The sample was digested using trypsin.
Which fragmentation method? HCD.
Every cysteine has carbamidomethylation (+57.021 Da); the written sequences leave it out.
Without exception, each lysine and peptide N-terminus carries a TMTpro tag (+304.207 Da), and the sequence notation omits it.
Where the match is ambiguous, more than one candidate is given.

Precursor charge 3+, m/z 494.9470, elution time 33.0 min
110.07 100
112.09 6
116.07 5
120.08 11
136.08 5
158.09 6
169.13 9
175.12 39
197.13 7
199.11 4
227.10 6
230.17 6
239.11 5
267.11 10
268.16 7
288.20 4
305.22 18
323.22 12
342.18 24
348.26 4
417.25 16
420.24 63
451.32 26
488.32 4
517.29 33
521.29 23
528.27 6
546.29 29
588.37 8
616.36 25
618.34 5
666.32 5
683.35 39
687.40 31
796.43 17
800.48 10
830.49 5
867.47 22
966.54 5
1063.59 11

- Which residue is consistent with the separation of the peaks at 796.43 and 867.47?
  Measured gap 71.04 versus residue mass 71.04: a match to alanine (A).

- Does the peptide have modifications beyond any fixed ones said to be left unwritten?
  None to report.

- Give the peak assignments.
  175.12 y1 | 417.25 y3 | 546.29 y4 | 683.35 y5 | 342.18 y5^2 | 796.43 y6 | 867.47 y7 | 966.54 y8 | 1063.59 y9 | 420.24 b1 | 517.29 b2 | 616.36 b3 | 687.40 b4 | 800.48 b5 | 158.09 y1-NH3 | 528.27 y4-H2O | 666.32 y5-NH3 | 588.37 a3 | 169.13 int. PV-CO | 197.13 int. PV | 239.11 int. HE-CO | 267.11 int. HE | 268.16 int. PVA | 110.07 imm H | 112.09 imm R-NH3 | 305.22 cleaved tag

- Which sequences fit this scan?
  DPVALHELER (99%)